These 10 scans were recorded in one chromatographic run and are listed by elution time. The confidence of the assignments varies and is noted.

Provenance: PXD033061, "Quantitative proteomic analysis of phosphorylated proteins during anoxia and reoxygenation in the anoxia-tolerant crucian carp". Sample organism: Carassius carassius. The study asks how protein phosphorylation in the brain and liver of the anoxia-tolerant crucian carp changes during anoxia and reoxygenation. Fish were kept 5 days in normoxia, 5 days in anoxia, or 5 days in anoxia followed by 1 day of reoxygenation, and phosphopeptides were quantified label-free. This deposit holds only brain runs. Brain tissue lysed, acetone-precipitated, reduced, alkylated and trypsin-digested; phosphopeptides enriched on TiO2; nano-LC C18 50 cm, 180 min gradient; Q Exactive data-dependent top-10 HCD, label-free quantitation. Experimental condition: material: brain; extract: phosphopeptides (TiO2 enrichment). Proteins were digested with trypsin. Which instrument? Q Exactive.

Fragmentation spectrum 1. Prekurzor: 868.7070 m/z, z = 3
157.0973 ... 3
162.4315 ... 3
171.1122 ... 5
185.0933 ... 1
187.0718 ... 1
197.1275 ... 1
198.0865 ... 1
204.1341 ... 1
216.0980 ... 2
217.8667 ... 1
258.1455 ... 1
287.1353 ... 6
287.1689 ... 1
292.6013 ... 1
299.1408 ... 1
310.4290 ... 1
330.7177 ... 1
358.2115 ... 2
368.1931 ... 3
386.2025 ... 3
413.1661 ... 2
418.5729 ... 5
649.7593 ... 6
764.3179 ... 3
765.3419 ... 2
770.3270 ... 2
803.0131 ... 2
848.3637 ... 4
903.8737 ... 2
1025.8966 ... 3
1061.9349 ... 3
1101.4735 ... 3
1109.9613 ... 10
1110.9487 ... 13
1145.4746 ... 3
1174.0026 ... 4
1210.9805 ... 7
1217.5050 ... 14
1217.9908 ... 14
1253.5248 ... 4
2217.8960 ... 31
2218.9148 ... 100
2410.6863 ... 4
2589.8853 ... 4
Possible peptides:
  VASGAPAEDEEQGEKEEGEEEEAGK - good
Calculated mass: 2603.0995 Da; Intensity explained: 57%
Peak labels: 171.1122 b_2; 187.0718 int GE; 198.0865 int ASG-H2O; 204.1341 y_2; 216.0980 int ASG; 258.1455 b_3; 287.1353 int ASGA; 358.2115 a_5; 368.1931 b_5-H2O; 386.2025 b_5; 413.1661 int PAED; 848.3637 y_8; 903.8737 y_16²⁺; 1109.9613 y_20²⁺; 1145.4746 y_21²⁺; 1174.0026 y_22²⁺; 1217.5050 y_23²⁺; 2218.9148 y_20

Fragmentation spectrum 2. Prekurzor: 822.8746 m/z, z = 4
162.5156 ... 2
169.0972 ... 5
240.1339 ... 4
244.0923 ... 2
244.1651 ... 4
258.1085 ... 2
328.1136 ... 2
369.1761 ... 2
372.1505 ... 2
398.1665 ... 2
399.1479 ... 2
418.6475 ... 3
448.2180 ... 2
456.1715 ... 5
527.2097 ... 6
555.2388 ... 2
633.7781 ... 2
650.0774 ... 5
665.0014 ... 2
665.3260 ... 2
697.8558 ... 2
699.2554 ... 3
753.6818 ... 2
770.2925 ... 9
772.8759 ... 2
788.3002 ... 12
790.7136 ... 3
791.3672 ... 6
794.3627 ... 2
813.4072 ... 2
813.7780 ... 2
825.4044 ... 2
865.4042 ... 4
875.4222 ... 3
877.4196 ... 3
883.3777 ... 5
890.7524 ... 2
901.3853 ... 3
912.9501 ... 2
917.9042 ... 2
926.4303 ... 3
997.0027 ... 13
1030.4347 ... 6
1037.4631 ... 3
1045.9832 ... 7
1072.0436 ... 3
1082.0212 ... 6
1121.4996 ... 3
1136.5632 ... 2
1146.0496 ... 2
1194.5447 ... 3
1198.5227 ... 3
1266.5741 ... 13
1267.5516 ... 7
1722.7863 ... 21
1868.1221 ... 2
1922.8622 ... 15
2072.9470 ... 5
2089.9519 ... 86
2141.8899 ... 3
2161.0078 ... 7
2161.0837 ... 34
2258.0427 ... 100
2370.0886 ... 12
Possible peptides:
  ESEAGAGDAIEPAPAAEGEAAKPEGEATKET(ph)PK - fair
  ESEAGAGDAIEPAPAAEGEAAKPEGEAT(ph)KETPK - speculative
Peak labels (first sequence): 169.0972 int PA; 240.1339 int APA; 244.0923 int AGD; 244.1651 y_2; 258.1085 int EAG; 328.1136 b_3-H2O; 369.1761 int PAAE; 399.1479 b_4-H2O; 456.1715 b_5-H2O; 527.2097 b_6-H2O; 555.2388 int PAAEGE; 633.7781 y_11²⁺; 699.2554 b_8-H2O; 753.6818 y_22³⁺; 770.2925 b_9-H2O; 788.3002 b_9; 877.4196 y_17-H3PO4²⁺; 883.3777 b_10-H2O; 901.3853 b_10; 912.9501 y_18-H3PO4²⁺; 917.9042 y_17-NH3²⁺; 926.4303 y_17²⁺; 997.0027 y_20-H3PO4²⁺; 1030.4347 b_11; 1037.4631 y_20-NH3²⁺; 1045.9832 y_20²⁺; 1121.4996 y_22-NH3²⁺; 1194.5447 y_23²⁺; 1198.5227 b_13; 1266.5741 y_11; 1722.7863 y_16; 1922.8622 y_18; 2072.9470 y_20-H2O; 2161.0837 y_22-H3PO4; 2370.0886 y_23-H2O

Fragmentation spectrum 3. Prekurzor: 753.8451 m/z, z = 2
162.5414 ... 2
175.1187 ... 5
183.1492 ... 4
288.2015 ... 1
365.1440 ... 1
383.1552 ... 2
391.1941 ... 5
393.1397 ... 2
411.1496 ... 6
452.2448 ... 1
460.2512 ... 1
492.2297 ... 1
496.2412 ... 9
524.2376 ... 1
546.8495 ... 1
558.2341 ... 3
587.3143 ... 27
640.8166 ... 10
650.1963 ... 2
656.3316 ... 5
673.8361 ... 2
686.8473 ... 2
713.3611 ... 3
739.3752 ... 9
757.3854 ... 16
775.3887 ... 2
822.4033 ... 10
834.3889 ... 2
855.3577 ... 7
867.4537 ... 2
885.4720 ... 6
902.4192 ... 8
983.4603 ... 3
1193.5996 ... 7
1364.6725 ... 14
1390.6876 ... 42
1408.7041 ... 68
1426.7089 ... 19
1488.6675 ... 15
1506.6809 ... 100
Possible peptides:
  (pyro)-QDSPIKTS(ph)PVSER - good
Calculated mass: 1505.6763 Da; Intensity explained: 52%
Peak labels: 175.1187 y_1; 383.1552 a_4; 391.1941 y_3; 393.1397 b_4-H2O; 411.1496 b_4; 492.2297 y_8²⁺; 496.2412 a_5; 524.2376 b_5; 587.3143 y_5; 640.8166 y_11²⁺; 656.3316 y_6-H3PO4; 757.3854 y_7-H3PO4; 822.4033 b_8-H3PO4; 855.3577 y_7; 885.4720 y_8-H3PO4; 983.4603 y_8; 1193.5996 y_10; 1506.6809 prec

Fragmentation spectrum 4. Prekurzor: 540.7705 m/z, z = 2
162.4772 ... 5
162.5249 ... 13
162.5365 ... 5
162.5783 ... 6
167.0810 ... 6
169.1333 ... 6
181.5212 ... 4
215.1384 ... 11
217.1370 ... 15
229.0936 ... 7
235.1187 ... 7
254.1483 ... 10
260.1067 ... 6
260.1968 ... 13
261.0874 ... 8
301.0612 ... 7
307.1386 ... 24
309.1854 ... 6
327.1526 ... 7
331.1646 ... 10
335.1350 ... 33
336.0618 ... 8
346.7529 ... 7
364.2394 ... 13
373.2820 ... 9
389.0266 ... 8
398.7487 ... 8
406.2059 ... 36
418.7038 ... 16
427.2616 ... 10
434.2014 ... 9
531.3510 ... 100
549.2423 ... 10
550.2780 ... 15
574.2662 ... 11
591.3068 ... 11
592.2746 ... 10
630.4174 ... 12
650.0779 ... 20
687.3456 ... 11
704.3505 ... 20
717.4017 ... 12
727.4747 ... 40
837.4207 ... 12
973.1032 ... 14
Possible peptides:
  EGS(ph)PVGTILK - fair
  EGS(ph)PVGTIIK - speculative
Peak labels (first sequence): 254.1483 int PVG; 260.1968 y_2; 336.0618 b_3-H2O; 364.2394 y_7²⁺; 373.2820 y_3; 398.7487 y_8-H3PO4²⁺; 427.2616 y_9-H3PO4²⁺; 531.3510 y_5; 630.4174 y_6; 727.4747 y_7

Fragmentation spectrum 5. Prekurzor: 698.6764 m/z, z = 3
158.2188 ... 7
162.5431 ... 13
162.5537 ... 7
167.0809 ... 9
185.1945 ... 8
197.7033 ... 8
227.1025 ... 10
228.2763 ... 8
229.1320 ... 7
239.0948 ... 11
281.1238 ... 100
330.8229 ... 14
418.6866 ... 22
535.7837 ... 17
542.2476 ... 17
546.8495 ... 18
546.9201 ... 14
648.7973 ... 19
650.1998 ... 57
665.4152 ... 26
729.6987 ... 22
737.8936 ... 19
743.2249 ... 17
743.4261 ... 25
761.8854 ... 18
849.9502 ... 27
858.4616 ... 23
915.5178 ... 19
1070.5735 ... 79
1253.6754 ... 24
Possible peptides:
  S(ph)PNQIEFKPETPTLDAVK - good
Calculated mass: 2093.0082 Da; Intensity explained: 46%
Peak labels: 167.0809 b_2-H3PO4; 227.1025 int PE; 281.1238 b_3-H3PO4; 535.7837 y_10²⁺; 737.8936 y_13²⁺; 743.4261 y_7; 849.9502 y_15-NH3²⁺; 858.4616 y_15²⁺; 1070.5735 y_10

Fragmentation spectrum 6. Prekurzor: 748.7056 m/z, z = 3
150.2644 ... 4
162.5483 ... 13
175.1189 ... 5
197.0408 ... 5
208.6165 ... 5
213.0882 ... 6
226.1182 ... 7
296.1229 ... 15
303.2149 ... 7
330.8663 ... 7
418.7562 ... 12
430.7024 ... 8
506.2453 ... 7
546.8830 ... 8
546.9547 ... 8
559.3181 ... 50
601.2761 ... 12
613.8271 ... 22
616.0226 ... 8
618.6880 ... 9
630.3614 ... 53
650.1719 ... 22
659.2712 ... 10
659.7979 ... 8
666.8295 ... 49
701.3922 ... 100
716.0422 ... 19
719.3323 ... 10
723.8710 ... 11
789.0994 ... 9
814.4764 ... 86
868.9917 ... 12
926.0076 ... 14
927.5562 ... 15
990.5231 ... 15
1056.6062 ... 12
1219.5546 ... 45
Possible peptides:
  S(ph)PEDTRPTPQQLLAAPSLSR - good
Calculated mass: 2243.0947 Da; Intensity explained: 68%
Peak labels: 175.1189 y_1; 226.1182 int PQ; 296.1229 b_3-H3PO4; 559.3181 y_5; 630.3614 y_6; 659.2712 b_11²⁺; 666.8295 b_12-H3PO4²⁺; 701.3922 y_7; 716.0422 prec-H3PO4³⁺; 814.4764 y_8; 926.0076 y_17²⁺; 927.5562 y_9; 990.5231 y_18²⁺; 1219.5546 b_11-H3PO4

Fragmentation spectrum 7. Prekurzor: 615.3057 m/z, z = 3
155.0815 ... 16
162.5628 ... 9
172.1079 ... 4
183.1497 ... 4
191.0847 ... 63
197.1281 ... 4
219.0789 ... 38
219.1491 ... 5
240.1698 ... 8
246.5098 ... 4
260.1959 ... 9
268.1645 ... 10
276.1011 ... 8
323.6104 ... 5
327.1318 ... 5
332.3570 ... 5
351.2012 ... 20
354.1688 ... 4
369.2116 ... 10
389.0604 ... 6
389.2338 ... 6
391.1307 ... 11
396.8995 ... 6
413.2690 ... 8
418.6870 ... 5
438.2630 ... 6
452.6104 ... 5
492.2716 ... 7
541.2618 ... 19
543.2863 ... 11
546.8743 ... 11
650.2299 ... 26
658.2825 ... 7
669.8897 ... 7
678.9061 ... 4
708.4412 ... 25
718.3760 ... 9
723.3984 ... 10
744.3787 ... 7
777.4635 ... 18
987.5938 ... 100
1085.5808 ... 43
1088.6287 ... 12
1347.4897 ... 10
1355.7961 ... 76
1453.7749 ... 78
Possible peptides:
  SMGDPGITPLS(ph)PTHILK - firm
Calculated mass: 1842.8951 Da; Intensity explained: 72%
Peak labels: 155.0815 int PG; 191.0847 a_2; 219.0789 b_2; 260.1959 y_2; 268.1645 int PGI; 276.1011 b_3; 369.2116 int PGIT; 389.2338 y_7-H3PO4²⁺; 391.1307 b_4; 543.2863 y_9²⁺; 658.2825 b_7; 708.4412 y_6; 718.3760 y_13-H2O²⁺; 777.4635 y_7-H3PO4; 987.5938 y_9-H3PO4; 1085.5808 y_9; 1088.6287 y_10-H3PO4; 1355.7961 y_13-H3PO4; 1453.7749 y_13

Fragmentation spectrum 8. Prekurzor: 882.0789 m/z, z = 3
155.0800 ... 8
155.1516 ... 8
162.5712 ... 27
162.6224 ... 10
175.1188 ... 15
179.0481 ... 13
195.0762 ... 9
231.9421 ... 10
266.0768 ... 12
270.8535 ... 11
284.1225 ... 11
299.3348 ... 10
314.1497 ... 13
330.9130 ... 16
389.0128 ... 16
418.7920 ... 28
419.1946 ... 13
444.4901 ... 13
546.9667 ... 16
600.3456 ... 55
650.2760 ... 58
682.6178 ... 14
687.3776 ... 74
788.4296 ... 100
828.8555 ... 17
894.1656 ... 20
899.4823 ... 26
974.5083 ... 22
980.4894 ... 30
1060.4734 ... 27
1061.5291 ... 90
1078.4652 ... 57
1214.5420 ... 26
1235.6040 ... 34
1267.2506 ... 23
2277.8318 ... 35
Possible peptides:
  S(ph)PSRPAAMSLPSFSSSWTSPISQR - fair
  SPS(ph)RPAAMSLPSFSSSWTSPISQR - speculative
Peak labels (first sequence): 175.1188 y_1; 419.1946 int PSFS; 600.3456 y_5; 687.3776 y_6; 788.4296 y_7; 974.5083 y_8; 980.4894 b_10-H3PO4; 1060.4734 b_10-H2O; 1061.5291 y_9; 1078.4652 b_10; 1235.6040 y_11

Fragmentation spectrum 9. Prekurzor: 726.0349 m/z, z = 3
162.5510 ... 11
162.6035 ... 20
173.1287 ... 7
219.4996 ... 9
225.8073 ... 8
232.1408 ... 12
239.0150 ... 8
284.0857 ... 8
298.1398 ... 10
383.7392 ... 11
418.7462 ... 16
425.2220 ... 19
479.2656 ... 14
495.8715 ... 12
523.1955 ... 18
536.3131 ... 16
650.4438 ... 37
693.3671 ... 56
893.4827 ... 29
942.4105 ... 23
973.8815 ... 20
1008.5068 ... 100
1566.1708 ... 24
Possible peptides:
  RAS(ph)QPPPAGLLDSISNIFGR - good
Calculated mass: 2175.0838 Da; Intensity explained: 55%
Peak labels: 232.1408 y_2; 425.2220 b_4-H3PO4; 479.2656 b_10-H3PO4²⁺; 523.1955 b_4; 693.3671 y_6; 893.4827 y_8; 942.4105 b_9; 1008.5068 y_9

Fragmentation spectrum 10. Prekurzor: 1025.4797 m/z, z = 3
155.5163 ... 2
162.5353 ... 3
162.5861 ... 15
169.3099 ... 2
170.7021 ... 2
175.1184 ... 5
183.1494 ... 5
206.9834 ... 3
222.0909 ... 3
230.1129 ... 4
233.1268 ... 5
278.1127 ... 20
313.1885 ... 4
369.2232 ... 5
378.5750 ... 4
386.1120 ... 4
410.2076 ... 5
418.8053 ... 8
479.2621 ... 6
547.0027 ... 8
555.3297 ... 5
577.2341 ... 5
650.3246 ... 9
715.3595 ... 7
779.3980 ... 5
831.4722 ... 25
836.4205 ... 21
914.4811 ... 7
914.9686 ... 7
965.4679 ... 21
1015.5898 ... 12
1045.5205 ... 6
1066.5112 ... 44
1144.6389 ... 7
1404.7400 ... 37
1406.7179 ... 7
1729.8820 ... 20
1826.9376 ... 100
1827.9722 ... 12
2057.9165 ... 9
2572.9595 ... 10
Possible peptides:
  YNFC(cam)S(ph)PSPSKPPPMPYEALFDLALPR - tentative
  YNFC(cam)SPS(ph)PSKPPPMPYEALFDLALPR - speculative
Peak labels (first sequence): 175.1184 y_1; 278.1127 b_2; 313.1885 int PSK; 831.4722 y_7; 1015.5898 y_9; 1144.6389 y_10; 1404.7400 y_12; 1729.8820 y_15; 1826.9376 y_16